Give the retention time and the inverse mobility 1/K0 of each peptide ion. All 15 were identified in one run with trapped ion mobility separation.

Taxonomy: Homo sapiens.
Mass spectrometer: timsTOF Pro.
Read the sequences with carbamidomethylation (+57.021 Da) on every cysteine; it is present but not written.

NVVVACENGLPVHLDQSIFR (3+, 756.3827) RT 76.6 min; 1/K0 = 0.942
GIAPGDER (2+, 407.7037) RT 17.0 min; 1/K0 = 0.780
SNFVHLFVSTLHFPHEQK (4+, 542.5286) RT 70.1 min; 1/K0 = 0.822
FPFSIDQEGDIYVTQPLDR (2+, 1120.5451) RT 86.9 min; 1/K0 = 1.241
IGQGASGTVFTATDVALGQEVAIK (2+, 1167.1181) RT 79.0 min; 1/K0 = 1.297
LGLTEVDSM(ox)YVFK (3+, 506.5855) RT 51.9 min; 1/K0 = 0.807
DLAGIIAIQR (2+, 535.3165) RT 67.1 min; 1/K0 = 0.901
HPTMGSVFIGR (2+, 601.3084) RT 40.4 min; 1/K0 = 0.922
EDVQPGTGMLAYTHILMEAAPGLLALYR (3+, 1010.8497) RT 108.8 min; 1/K0 = 1.097
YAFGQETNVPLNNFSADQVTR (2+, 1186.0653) RT 69.4 min; 1/K0 = 1.259
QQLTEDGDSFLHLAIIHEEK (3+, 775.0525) RT 69.0 min; 1/K0 = 1.042
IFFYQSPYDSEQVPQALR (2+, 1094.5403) RT 77.2 min; 1/K0 = 1.220
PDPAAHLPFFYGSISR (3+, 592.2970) RT 71.5 min; 1/K0 = 0.828
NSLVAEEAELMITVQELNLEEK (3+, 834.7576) RT 104.5 min; 1/K0 = 1.074
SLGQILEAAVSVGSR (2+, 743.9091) RT 85.8 min; 1/K0 = 1.009